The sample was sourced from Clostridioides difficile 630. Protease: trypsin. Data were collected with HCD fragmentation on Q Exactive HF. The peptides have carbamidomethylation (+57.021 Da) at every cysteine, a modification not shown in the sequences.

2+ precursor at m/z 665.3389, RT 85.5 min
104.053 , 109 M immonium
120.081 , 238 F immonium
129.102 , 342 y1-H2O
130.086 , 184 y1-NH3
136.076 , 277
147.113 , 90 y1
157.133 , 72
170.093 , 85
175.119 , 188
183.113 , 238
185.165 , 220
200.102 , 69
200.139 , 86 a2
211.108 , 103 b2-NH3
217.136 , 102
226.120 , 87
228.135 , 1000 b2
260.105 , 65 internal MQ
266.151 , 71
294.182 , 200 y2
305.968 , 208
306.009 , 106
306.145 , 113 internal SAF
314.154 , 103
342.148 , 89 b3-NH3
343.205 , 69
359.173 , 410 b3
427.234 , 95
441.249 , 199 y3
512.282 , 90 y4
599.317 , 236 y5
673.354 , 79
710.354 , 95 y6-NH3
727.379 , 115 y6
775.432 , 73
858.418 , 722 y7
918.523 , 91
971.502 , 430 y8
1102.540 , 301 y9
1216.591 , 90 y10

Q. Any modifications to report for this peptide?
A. No, nothing to report.

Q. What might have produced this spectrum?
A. INMIMQSAFFK
Probability: 99%

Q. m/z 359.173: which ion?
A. m/z 359.173 is assigned as b3, that is, the first 3 residues (INM), charge 1+.

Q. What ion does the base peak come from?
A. For m/z 228.135, the assignment is b2: the first 2 residues (IN), charge 1+.